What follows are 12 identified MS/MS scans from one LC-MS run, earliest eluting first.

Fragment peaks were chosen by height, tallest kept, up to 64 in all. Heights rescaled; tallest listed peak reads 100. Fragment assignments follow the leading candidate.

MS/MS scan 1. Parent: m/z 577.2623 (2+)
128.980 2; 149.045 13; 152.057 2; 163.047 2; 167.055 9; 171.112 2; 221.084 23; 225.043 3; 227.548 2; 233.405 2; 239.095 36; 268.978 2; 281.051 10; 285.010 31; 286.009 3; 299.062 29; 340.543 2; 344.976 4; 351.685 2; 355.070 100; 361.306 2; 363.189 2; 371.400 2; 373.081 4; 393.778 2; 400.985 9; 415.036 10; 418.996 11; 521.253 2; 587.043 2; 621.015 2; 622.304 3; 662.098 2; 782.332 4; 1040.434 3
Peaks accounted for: b2 (171.11), y3 (363.19), y5 (521.25), y6 (622.30), y7 (782.33), y10 (1040.43)
Sequence: LGSNC[+57.0215]TGTSEK
Chance of being right: 0.90
Modified residues: carbamidomethylation on C5
Precursor error: +1.7 ppm
Protein: Uncharacterized protein (EHI_167700, C4M7Z1)
Residues: 700-710
Organism: Entamoeba histolytica
Precursor neutral mass: 1152.510 Da

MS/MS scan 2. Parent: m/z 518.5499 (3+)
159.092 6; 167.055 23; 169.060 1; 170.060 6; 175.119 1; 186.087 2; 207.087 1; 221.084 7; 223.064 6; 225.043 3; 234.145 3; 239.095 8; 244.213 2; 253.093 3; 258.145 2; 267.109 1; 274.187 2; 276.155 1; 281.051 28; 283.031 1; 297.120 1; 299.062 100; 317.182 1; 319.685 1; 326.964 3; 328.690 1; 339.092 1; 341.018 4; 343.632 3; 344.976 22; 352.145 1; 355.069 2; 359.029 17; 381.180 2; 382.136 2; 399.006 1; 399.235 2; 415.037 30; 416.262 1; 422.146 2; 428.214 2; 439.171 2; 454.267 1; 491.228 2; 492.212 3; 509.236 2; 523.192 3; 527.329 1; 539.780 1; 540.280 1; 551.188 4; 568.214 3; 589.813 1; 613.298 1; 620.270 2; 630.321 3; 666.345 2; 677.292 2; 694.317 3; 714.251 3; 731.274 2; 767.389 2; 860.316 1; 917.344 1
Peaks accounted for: immonium W (159.09), y2 (234.15), y3-CH4SO (317.18), y3 (381.18), b3 (439.17), y4-H2O (491.23), y4-NH3 (492.21), y4 (509.24), b4 (568.21), y5-NH3 (620.27), y6-CH4SO (630.32), y6-NH3 (677.29), y6 (694.32), b5 (731.27), b6 (860.32), b7 (917.34)
Sequence: WDHEYEGQQM[+15.9949]SK
Chance of being right: 0.90
Modified residues: oxidation on M10
Precursor error: +1.7 ppm
Protein: Twinfilin (EHI_186770, C4LVP4)
Residues: 246-257
Organism: Entamoeba histolytica
Precursor neutral mass: 1552.628 Da

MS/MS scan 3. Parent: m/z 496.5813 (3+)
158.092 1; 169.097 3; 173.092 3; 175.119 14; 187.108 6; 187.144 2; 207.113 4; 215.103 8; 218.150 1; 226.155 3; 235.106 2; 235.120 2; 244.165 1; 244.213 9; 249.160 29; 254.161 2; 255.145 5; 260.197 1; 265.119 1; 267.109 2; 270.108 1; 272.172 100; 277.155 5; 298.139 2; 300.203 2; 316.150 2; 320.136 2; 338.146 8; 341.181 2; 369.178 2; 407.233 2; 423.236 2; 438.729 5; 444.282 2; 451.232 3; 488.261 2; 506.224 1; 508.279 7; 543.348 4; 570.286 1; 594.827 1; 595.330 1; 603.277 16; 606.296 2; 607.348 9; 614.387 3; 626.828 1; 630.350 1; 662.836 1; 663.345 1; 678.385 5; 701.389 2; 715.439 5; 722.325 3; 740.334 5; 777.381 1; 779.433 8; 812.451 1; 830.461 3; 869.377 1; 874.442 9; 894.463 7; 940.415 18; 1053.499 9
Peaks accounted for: y1-NH3 (158.09), y1 (175.12), internal-PK (226.16), internal-HP (235.12), a2 (249.16), y2-H2O (254.16), y2-NH3 (255.15), internal-EH (267.11), y2 (272.17), b2 (277.16), internal-AEH-H2O (320.14), internal-AEH (338.15), internal-PKD (341.18), internal-LAEH (451.23), internal-KDFD (506.22), internal-PKDFD (603.28), y10^2+ (606.30), y11^2+ (662.84), y7 (874.44)
Sequence: YLAEHPKDFDPR
Chance of being right: 0.99
Modified residues: none
Precursor error: +1.1 ppm
Protein: fructose-bisphosphate aldolase (EHI_098570, C4LXD7)
Residues: 288-299
Organism: Entamoeba histolytica
Precursor neutral mass: 1486.722 Da

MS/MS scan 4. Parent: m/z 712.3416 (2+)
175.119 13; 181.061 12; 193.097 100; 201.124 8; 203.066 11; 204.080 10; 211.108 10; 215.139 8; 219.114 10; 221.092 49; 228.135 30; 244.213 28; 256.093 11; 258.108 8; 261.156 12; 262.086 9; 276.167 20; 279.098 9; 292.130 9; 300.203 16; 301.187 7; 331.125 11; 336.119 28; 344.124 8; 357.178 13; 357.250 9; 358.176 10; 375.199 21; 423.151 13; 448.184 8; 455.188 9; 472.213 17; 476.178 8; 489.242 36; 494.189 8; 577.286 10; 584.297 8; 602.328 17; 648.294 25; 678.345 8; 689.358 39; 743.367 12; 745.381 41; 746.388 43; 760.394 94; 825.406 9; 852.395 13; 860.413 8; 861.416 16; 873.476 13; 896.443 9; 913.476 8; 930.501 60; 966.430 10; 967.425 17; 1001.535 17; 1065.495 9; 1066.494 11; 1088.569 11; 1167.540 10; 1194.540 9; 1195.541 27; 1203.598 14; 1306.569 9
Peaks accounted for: a2 (193.10), internal-SI (201.12), internal-DS (203.07), b2 (221.09), internal-IN (228.14), y2 (261.16), internal-YD (279.10), internal-DSAG (331.13), b3 (336.12), y3-NH3 (358.18), y3 (375.20), b4 (423.15), y4-NH3 (472.21), b5-H2O (476.18), y4 (489.24), b5 (494.19), y5 (602.33), y6 (689.36), y7-NH3 (743.37), y7 (760.39), y8 (873.48), y9-NH3 (913.48), y9 (930.50), y10 (1001.54), y11 (1088.57), y12 (1203.60)
Sequence: GYDSAGIASINNNK
Chance of being right: 0.99
Modified residues: none
Precursor error: -3.7 ppm
Protein: Glutamine--fructose-6-phosphate aminotransferase [isomerizing] (EHI_029560, C4M7V7)
Residues: 43-56
Organism: Entamoeba histolytica
Precursor neutral mass: 1422.669 Da

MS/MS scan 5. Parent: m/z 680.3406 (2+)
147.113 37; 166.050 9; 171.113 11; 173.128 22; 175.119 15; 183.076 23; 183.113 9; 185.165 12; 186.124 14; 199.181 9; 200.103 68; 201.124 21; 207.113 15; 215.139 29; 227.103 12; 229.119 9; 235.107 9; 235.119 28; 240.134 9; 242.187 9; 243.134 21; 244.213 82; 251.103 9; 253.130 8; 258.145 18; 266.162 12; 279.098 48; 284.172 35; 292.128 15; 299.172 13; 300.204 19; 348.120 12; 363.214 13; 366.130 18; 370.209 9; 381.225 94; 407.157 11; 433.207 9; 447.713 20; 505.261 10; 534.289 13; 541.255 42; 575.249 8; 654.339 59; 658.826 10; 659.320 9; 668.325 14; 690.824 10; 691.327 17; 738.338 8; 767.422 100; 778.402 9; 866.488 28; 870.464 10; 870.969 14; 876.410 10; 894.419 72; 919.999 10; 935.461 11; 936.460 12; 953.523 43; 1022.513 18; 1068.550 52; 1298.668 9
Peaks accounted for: y1 (147.11), y2-H2O (266.16), y2 (284.17), b3 (292.13), internal-YDS-H2O (348.12), y3-H2O (363.21), internal-YDS (366.13), y3 (381.23), b4 (407.16), y4 (541.26), b6-H2O (575.25), y5 (654.34), y6 (767.42), y7 (866.49), y8 (953.52), y9 (1068.55)
Sequence: GAYDSVLLC[+57.0215]PHK
Chance of being right: 0.99
Modified residues: carbamidomethylation on C9
Precursor error: +1.0 ppm
Protein: Unconventional myosin IB (EHI_110810, C4LUC7)
Residues: 861-872
Organism: Entamoeba histolytica
Precursor neutral mass: 1358.667 Da
Looks chimeric with: AQVALKEYLKPEYTQEK, charge 3, m/z 680.03; its peaks: b2 (200.10), b3 (299.17), b4 (370.21), y4 (505.26), y5 (668.33), y7 (894.42), y8 (1022.51), y10 (1298.67)

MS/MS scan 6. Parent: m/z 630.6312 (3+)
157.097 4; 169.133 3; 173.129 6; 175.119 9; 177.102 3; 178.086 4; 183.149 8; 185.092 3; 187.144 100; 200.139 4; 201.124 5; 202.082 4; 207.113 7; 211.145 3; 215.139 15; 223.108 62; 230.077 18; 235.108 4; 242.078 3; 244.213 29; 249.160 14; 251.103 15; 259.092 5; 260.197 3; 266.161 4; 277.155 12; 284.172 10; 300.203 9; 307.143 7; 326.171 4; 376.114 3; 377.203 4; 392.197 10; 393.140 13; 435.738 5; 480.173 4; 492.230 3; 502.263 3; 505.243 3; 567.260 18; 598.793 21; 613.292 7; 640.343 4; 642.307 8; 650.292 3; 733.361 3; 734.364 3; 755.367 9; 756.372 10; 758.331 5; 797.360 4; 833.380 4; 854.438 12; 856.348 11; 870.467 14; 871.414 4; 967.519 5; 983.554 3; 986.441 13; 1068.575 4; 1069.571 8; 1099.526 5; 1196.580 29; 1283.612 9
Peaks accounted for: a2 (187.14), b2 (215.14), internal-PID (326.17), y3 (377.20), internal-NDY (393.14), internal-NDYS (480.17), y4 (492.23), y10^2+ (598.79), y11^2+ (642.31), y6 (758.33), y7 (871.41), y8 (986.44), y9 (1099.53), y10 (1196.58), y11 (1283.61)
Sequence: TINDYSPIDLEHDTEK
Chance of being right: 0.99
Modified residues: none
Precursor error: +1.4 ppm
Protein: WW domain-containing protein (EHI_188220, C4M196)
Residues: 155-170
Organism: Entamoeba histolytica
Precursor neutral mass: 1888.872 Da
Looks chimeric with: SYEEYM[+15.9949]TLVDEQVHK, charge 3, m/z 629.62; its peaks: b2 (251.10), y2 (284.17), y5 (640.34), y6 (755.37), y7 (854.44), y8 (967.52), y9 (1068.58)

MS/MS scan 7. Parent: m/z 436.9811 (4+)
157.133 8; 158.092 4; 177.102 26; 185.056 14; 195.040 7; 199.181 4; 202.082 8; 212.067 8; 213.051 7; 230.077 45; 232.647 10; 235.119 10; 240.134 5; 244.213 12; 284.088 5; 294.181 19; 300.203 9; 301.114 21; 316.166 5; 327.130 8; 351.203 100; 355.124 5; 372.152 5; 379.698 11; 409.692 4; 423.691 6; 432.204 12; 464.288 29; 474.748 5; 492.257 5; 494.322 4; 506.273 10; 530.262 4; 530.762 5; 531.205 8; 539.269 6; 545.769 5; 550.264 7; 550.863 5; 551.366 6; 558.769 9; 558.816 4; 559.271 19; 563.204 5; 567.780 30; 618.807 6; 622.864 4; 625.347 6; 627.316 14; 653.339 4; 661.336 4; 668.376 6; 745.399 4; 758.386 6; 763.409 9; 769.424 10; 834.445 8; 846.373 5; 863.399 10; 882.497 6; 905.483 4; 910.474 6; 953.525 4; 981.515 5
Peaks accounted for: a2 (202.08), b2-H2O (212.07), b2-NH3 (213.05), b2 (230.08), y4^2+ (232.65), internal-PH (235.12), b3-NH3 (284.09), y2 (294.18), b3 (301.11), y3 (351.20), b4-NH3 (355.12), b4 (372.15), b8-NH3^2+ (423.69), b8^2+ (432.20), y4 (464.29), internal-EKPH (492.26), internal-PHLTG (506.27), b10-H2O^2+ (530.26), b10-NH3^2+ (530.76), b10^2+ (539.27), y10^2+ (558.82), b11-NH3^2+ (559.27), b11^2+ (567.78), y11^2+ (622.86), internal-PHLTGF (653.34), y6 (668.38), y7 (769.42), b8-NH3 (846.37), b8 (863.40)
Sequence: DNAAEKPHLTGFLGFK
Chance of being right: 0.99
Modified residues: none
Precursor error: +0.5 ppm
Protein: 60S ribosomal protein L3, putative (EHI_005890, C4LW09)
Residues: 35-50
Organism: Entamoeba histolytica
Precursor neutral mass: 1743.895 Da

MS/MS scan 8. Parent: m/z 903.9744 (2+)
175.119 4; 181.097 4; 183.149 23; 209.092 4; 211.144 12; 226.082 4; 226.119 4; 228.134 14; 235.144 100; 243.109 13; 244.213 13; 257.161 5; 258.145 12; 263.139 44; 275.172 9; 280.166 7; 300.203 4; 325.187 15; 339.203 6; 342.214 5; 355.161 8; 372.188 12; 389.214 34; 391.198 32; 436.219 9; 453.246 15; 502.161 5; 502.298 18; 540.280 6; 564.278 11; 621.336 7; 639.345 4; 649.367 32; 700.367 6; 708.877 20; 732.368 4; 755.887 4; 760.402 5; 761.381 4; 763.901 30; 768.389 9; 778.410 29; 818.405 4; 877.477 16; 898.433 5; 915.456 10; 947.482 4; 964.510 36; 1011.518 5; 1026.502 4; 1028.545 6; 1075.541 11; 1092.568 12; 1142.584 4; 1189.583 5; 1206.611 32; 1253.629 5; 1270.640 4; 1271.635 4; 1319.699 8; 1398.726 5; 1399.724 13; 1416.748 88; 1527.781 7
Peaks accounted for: internal-PL-CO (183.15), internal-PL (211.14), internal-QP (226.12), internal-VQ (228.13), a2 (235.14), internal-NQ (243.11), y2-H2O (257.16), y2-NH3 (258.15), b2 (263.14), y2 (275.17), internal-VQP (325.19), internal-QPL (339.20), y3-NH3 (372.19), y3 (389.21), b3 (391.20), internal-QPLN (453.25), y4 (502.30), internal-PLNQS (540.28), internal-PLNQSV (639.35), y5 (649.37), y12-NH3^2+ (700.37), y12^2+ (708.88), y6-H2O (760.40), y6-NH3 (761.38), y13-H2O^2+ (763.90), y6 (778.41), y7 (877.48), y8-NH3 (947.48), y8 (964.51), b9-H2O (1011.52), y9-NH3 (1075.54), y9 (1092.57), y10-NH3 (1189.58), y10 (1206.61), y11 (1319.70), y12-H2O (1398.73), y12-NH3 (1399.72), y12 (1416.75), y13-NH3 (1527.78)
Sequence: YVQPLNQSVEFLNQK
Chance of being right: 0.99
Modified residues: none
Precursor error: +1.7 ppm
Protein: AP-2 complex subunit alpha (EHI_153240, A0A8U0WPD3)
Residues: 805-819
Organism: Entamoeba histolytica
Precursor neutral mass: 1805.934 Da

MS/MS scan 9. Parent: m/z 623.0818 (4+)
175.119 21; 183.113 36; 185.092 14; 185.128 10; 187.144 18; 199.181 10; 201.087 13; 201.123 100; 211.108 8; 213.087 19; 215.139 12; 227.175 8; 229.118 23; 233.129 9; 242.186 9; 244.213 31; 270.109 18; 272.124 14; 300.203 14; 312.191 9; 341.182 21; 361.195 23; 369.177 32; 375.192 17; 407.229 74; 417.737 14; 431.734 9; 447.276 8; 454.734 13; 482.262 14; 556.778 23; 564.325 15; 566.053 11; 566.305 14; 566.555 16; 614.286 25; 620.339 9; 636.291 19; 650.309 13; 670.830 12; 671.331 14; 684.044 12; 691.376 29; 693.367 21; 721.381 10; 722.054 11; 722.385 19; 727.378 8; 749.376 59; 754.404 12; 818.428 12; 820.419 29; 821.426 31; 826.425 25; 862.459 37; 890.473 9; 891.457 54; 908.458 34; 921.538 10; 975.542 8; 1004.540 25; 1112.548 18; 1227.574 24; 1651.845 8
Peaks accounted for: y1 (175.12), a2 (201.12), b2-H2O (211.11), b2 (229.12), internal-PDG (270.11), internal-DGV (272.12), internal-PTI (312.19), internal-VPDG (369.18), y7^2+ (454.73), internal-PDGVI (482.26), y9^2+ (556.78), y4 (564.33), y20^4+ (566.05), y20^4+ isotope (566.31), y20^4+ 2nd isotope (566.56), y10^2+ (614.29), y11^2+ (670.83), y11^2+ isotope (671.33), y5 (693.37), y19^3+ (722.05), y19^3+ isotope (722.39), y12^2+ (727.38), y20^3+ (754.40), y6 (821.43), y14^2+ (826.43), y15^2+ (890.47), y7 (908.46), y9 (1112.55), y10 (1227.57), y14 (1651.85)
Sequence: EVPDGVIKPTIIDGFSQENFKR
Chance of being right: 0.99
Modified residues: none
Precursor error: +0.8 ppm
Protein: Fe-hydrogenase, putative (EHI_005060, A0A8U0WQ60)
Residues: 413-434
Organism: Entamoeba histolytica
Precursor neutral mass: 2488.298 Da
Looks chimeric with: LPGHMNVLLAEANVPYK, charge 3, m/z 622.67; its peaks: y3 (407.23), y5 (620.34), b6 (650.31), y6 (691.38), b7 (749.38), y7 (820.42), b8 (862.46), y8 (891.46), b9 (975.54), y9 (1004.54)

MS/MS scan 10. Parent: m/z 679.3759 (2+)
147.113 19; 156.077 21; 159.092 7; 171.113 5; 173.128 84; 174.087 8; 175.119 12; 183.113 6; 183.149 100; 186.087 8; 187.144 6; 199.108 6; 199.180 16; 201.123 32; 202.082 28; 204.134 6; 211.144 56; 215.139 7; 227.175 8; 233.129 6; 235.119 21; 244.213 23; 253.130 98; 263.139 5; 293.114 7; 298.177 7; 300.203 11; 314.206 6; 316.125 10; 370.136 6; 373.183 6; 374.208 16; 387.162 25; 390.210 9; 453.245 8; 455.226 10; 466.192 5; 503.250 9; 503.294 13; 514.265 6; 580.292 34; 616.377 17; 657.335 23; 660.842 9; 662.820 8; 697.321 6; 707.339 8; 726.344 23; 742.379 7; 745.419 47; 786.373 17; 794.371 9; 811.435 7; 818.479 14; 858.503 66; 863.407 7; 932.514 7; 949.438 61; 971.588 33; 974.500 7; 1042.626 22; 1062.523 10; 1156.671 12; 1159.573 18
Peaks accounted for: a2 (174.09), y1 (175.12), b2 (202.08), b3 (316.13), b4-NH3 (370.14), y3-NH3 (373.18), b4 (387.16), y3 (390.21), y4 (503.29), y5 (616.38), b7 (742.38), y6 (745.42), y7 (858.50), y8 (971.59), y9 (1042.63), y10 (1156.67)
Sequence: NSNALIELINTR
Chance of being right: 0.99
Modified residues: none
Precursor error: +0.8 ppm
Protein: Conserved oligomeric Golgi complex subunit 2 (EHI_137750, C4LZD8)
Residues: 48-59
Organism: Entamoeba histolytica
Precursor neutral mass: 1356.737 Da

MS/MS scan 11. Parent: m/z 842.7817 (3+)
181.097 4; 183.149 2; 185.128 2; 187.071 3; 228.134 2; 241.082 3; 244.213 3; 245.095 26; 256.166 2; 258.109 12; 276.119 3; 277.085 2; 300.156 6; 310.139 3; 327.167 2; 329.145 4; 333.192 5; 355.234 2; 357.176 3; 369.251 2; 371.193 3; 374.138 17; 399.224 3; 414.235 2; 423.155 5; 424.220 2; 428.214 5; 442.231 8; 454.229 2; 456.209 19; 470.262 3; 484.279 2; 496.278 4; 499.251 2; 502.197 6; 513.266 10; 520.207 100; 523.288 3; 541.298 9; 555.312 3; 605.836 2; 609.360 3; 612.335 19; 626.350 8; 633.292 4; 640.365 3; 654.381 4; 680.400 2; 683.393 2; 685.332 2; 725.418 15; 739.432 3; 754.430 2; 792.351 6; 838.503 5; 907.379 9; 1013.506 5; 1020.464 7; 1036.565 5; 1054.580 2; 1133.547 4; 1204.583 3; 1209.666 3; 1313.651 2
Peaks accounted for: b2 (187.07), b3 (300.16), y2 (333.19), b4 (399.22), b6 (640.37), y7 (792.35), y8 (907.38), y9 (1020.46), y10 (1133.55), y11 (1204.58), b11 (1209.67)
Sequence: GEIVQIKPIC[+57.0215]ALALLDGGETDWK
Chance of being right: 0.90
Modified residues: carbamidomethylation on C10
Precursor error: +1.3 ppm
Protein: inorganic diphosphatase (EHI_124880, C4M982)
Residues: 138-160
Organism: Entamoeba histolytica
Precursor neutral mass: 2525.323 Da

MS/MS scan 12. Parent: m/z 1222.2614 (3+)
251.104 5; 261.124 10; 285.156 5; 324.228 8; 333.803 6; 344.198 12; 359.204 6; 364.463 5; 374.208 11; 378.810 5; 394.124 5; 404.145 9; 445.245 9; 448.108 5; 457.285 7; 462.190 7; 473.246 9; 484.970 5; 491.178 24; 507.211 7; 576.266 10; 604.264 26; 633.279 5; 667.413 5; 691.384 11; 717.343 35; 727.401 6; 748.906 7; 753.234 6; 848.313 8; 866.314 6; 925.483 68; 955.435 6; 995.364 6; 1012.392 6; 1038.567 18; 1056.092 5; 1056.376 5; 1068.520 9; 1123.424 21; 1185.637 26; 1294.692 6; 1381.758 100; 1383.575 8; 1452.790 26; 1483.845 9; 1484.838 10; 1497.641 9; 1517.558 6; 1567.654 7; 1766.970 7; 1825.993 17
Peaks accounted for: a2 (251.10), internal-PY (261.12), y5-NH3^2+ (285.16), internal-PII (324.23), internal-PVF (344.20), y3 (359.20), internal-PYL (374.21), b3 (394.12), internal-PYLA (445.25), y4 (473.25), b4 (491.18), a5 (576.27), b5 (604.26), y12^2+ (691.38), b6 (717.34), internal-PM[+15.9949]YDDD (753.23), y8 (925.48), y9 (1038.57), y10 (1185.64), y12 (1381.76), y13 (1452.79), y16 (1825.99)
Sequence: DYDPIIPM[+15.9949]YDDDLEQPYLAPVFIPNQINPSR
Chance of being right: 0.90
Modified residues: oxidation on M8
Precursor error: +4.9 ppm
Protein: WD domain containing protein (EHI_170080, C4M1D0)
Residues: 423-453
Organism: Entamoeba histolytica
Precursor neutral mass: 3663.762 Da

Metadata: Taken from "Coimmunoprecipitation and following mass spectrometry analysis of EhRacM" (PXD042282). Species sampled: Entamoeba histolytica HM-1:IMSS. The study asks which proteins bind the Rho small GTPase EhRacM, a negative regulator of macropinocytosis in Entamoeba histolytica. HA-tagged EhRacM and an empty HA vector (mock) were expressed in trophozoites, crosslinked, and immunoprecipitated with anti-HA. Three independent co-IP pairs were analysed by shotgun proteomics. Conditions of this sample: strain: HM-1:IMSS; material: trophozoites; genotype: HA-EhRacM overexpression; treatment: DSP crosslinking; medium: BIS medium; extract: anti-HA co-immunoprecipitation eluate. Protease for the digest: trypsin. Note that the instrument was Orbitrap Fusion Lumos.